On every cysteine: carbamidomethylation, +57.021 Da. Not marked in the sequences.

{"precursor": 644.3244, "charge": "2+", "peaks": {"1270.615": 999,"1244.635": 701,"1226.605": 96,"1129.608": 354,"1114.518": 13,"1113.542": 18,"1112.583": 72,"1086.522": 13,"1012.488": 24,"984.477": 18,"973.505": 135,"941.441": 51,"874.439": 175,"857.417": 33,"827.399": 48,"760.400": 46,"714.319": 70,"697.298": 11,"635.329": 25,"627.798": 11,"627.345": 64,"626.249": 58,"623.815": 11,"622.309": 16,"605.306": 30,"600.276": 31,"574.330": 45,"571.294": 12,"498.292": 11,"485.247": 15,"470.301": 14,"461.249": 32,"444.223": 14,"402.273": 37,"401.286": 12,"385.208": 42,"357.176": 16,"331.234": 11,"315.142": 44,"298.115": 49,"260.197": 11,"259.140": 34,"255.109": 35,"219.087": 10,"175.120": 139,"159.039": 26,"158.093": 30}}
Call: (carb)-DRVNDALNATR
Conf.: high
Next best: none
PTMs: carbamylation on the N-terminus
Formula: C50H86N20O20
Theoretical neutral mass: 1286.6327 Da
Matched intensity: 41%
Bonds covered: 9 of 10
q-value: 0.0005
Neutral mass: 1286.634 Da
Order taken from the database: D5-A6
Ions assigned: 1129.61 is y(10), 874.44 is y(8), 175.12 is y(1), 973.51 is y(9), 1112.58 is y(10)-NH3, 714.32 is b(6), 626.25 is b(5)-NH3, 941.44 is b(8), 298.12 is b(2)-NH3, 827.40 is b(7), 760.40 is y(7), 574.33 is y(5), 315.14 is b(2), 259.14 is y(2)-NH3, 857.42 is y(8)-NH3, 461.25 is y(4), 158.09 is y(1)-NH3, 159.04 is b(1), 635.33 is precursor-H2O 2+, 1012.49 is b(9), 1113.54 is b(10), 485.25 is internal RVND, 444.22 is y(4)-NH3, 697.30 is b(6)-NH3

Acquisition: Species listed for the study: Spodoptera frugiperda and Trichoplusia ni. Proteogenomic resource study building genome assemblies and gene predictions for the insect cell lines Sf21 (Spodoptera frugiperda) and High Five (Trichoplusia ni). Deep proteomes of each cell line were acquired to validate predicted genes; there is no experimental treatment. Recorded for this sample: strain: High Five; material: cells; extract: tryptic peptides, high pH reversed-phase prefractionated; method: MaxQuant Andromeda peak list, HCD FTMS. Enzyme: trypsin. These are deconvoluted peaks, so an ion of higher charge, the precursor included, can appear at its 1+ m/z.